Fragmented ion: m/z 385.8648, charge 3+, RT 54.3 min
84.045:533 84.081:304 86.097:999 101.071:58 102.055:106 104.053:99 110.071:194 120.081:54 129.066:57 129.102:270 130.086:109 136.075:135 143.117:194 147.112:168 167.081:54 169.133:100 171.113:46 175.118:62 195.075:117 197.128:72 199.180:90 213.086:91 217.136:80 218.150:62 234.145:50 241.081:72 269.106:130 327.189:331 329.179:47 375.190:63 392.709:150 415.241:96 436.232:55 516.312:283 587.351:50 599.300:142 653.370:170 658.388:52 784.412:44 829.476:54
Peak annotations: Imm-E-H2O 84.05 | Imm-K-NH3 84.08 | Imm-L/I 86.10 | Imm-Q 101.07 | a1 102.06 | Imm-M 104.05 | Imm-H 110.07 | y1-H2O 129.10 | y1-NH3 130.09 | internal-GL-CO 143.12 | y1 147.11 | internal-GL 171.11 | y2 218.15 | b2-H2O 241.08 | internal-MH 269.11 | y6(2+) 327.19 | y3-NH3 329.18 | y7(2+) 392.71 | internal-HGLQ 436.23 | y5 516.31 | y6 653.37 | y7 784.41
Sequence: EEIMHGLQAK (prob. 99%)
Modifications: none
Elemental formula: C49H82N14O16S
Calculated mass: 1154.5754 Da
Precursor error: -2.4 ppm
Source protein: 26S proteasome regulatory subunit RPN5 (RPN5, Q12250)
Residues: 436-445
Observed mass: 1154.573 Da

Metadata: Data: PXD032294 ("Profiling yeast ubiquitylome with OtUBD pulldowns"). The sample was taken from Saccharomyces cerevisiae. Protein cleavage by trypsin. What were the spectra measured on? Q Exactive.